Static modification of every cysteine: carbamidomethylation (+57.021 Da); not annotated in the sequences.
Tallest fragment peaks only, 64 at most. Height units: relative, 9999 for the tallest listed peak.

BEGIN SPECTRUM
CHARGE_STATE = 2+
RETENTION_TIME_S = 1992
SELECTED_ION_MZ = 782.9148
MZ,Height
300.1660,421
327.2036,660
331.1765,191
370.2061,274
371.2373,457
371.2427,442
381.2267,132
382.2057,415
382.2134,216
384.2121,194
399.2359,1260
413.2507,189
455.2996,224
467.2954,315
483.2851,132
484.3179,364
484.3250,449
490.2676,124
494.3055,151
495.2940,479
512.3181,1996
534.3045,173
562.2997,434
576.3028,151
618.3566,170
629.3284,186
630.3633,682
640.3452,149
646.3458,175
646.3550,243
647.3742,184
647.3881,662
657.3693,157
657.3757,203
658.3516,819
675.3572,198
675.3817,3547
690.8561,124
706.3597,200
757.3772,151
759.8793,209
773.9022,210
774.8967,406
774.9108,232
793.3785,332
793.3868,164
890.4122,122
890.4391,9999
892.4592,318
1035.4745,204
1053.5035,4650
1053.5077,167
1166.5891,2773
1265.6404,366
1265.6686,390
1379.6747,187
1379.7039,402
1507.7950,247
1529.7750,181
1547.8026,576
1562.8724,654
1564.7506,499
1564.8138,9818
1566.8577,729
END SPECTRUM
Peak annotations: 706.3597 y6; 793.3868 y7; 890.4391 y8; 1053.5035 y9; 1166.5891 y10; 1265.6686 y11; 1379.7039 y12; 1507.7950 y13; 300.1660 b3; 399.2359 b4; 512.3181 b5; 675.3817 b6; 381.2267 b4-18; 382.2057 b4-17; 494.3055 b5-18; 495.2940 b5-17; 657.3693 b6-18; 658.3516 b6-17; 371.2427 a4; 484.3250 a5; 647.3881 a6; 773.9022 precursor-18^2; 1564.8138 precursor; 327.2036 internal NVL; 455.2996 internal KNVL; 490.2676 internal NVLY
Possible peptides: {"GKNVLYPSSAELMR": "99%"}
Elemental formula: C68H113N19O21S
Calculated mass: 1563.8079 Da
Mass error: +4.6 ppm
Neutral mass: 1563.815 Da
Stretches of unproven order: S9-R14

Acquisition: The sample derives from Chryseobacterium nematophagum. The sample: material: culture supernatant (secreted proteins); time: overnight culture; extract: TCA precipitation. The sample was digested using trypsin. These spectra were measured on timsTOF HT.